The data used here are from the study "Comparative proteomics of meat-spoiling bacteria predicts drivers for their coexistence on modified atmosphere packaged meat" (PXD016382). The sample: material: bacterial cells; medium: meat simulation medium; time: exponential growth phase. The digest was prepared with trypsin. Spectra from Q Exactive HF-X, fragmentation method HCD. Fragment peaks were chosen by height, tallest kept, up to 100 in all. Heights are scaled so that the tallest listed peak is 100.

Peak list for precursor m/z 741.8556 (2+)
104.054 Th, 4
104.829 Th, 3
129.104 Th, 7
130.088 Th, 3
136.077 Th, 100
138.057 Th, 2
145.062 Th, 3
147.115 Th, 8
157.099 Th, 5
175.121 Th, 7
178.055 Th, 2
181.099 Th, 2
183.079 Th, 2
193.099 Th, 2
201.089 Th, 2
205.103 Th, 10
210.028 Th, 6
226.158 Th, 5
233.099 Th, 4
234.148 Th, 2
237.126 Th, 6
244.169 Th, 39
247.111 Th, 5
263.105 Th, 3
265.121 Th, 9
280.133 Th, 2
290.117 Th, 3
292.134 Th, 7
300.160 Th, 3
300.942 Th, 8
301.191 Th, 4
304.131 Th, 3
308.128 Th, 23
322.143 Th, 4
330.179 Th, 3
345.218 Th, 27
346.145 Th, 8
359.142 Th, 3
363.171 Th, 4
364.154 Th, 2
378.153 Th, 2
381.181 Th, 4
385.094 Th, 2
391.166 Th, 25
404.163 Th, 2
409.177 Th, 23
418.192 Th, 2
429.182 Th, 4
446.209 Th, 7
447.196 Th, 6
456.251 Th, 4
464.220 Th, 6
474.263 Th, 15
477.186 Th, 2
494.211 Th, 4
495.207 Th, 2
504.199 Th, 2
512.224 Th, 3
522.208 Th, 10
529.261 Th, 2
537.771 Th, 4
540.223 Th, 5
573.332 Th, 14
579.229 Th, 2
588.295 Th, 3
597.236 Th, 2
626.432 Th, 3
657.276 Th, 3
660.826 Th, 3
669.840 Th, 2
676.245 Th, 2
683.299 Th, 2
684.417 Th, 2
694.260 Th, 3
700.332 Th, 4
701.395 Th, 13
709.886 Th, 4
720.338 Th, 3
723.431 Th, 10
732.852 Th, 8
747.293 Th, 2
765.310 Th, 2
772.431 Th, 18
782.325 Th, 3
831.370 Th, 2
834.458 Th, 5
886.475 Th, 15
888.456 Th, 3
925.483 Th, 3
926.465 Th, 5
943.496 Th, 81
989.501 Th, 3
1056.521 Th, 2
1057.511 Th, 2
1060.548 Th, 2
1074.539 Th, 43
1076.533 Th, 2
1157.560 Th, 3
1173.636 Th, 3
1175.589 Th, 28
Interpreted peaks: [(147.115, "y1+"), (244.169, "y2+"), (345.218, "y3+"), (474.263, "y4+"), (573.332, "y5+"), (701.395, "y6+"), (772.431, "y7+"), (886.475, "y8+"), (943.496, "y9+"), (1074.539, "y10+"), (537.771, "y10++"), (1175.589, "y11+"), (588.295, "y11++"), (145.062, "b2+"), (308.128, "b3+"), (409.177, "b4+"), (540.223, "b5+"), (597.236, "b6+"), (782.325, "b8+"), (129.104, "y1-H2O+"), (130.088, "y1-NH3+"), (226.158, "y2-H2O+"), (456.251, "y4-H2O+"), (925.483, "y9-H2O+"), (926.465, "y9-NH3+"), (1056.521, "y10-H2O+"), (1057.511, "y10-NH3+"), (529.261, "y10-NH3++"), (660.826, "y12-H2O++"), (290.117, "b3-H2O+"), (391.166, "b4-H2O+"), (522.208, "b5-H2O+"), (579.229, "b6-H2O+"), (694.260, "b7-NH3+"), (280.133, "a3+"), (381.181, "a4+"), (512.224, "a5+"), (732.852, "p-H2O++"), (205.103, "internal TM-CO"), (233.099, "internal TM"), (237.126, "internal YT-CO"), (247.111, "internal YT-H2O"), (265.121, "internal YT"), (304.131, "internal GYT-H2O"), (322.143, "internal GYT"), (404.163, "internal TMGN"), (104.054, "immonium M"), (136.077, "immonium Y")]
Candidate: SGYTMGNAQVETPK [confident]
Formula: C62H99N17O23S
Calculated monoisotopic mass: 1481.6820 Da
Intensity explained: 77%
Bond coverage: 12 of 13
Observed mass: 1481.697 Da